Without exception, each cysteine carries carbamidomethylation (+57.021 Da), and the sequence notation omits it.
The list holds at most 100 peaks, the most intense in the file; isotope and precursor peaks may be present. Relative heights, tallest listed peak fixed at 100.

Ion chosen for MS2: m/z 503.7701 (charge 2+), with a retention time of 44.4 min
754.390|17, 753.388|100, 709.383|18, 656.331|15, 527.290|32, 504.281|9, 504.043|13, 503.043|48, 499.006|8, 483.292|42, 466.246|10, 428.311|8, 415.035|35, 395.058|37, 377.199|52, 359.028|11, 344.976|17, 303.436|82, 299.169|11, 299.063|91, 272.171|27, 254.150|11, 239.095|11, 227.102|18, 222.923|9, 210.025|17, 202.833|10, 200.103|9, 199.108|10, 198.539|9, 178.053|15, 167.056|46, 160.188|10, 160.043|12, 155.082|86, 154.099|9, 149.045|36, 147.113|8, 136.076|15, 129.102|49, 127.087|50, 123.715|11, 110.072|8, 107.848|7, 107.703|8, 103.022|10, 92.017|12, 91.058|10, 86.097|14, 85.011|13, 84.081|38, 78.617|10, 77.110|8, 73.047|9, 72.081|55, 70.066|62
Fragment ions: 272.17 is y2 +PR, 527.29 is y5 +TGP, 656.33 is y6 +E, 753.39 is y7 +P, 377.20 is y7^2+, 155.08 is b2 +GP, 254.15 is b3 +V, 466.25 is y9-18^2+, 127.09 is a2, 70.07 is immonium P, 72.08 is immonium V, 754.39 is y7 iso1
Top candidate: GPVPETGPPR - 98%
Modifications: none | Elemental formula: C44H71N13O14 | Mass error: +1.3 ppm | Bond coverage: 5 of 9 | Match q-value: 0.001 | Protein match: SANT domain-containing protein (Dvir\GJ16605, A0A0Q9W733) | Residues the ladder does not order: G1-P2, T6-P8, P9-R10

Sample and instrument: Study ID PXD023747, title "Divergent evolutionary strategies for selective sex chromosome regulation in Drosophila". Species of origin: Drosophila virilis. FLAG pull-down; on-bead trypsin digestion, reduction, alkylation, desalting; Ultimate 3000 nanoLC, 15 cm ReproSil C18-AQ column, 50-min acetonitrile gradient; Q Exactive HF, data-dependent top-10 acquisition, label-free. Sample details: treatment: FLAG pull-down of MSL2vir-FLAG; extract: anti-FLAG affinity purification, on-bead tryptic digest. The protease here was trypsin. These are HCD spectra acquired on Q Exactive HF.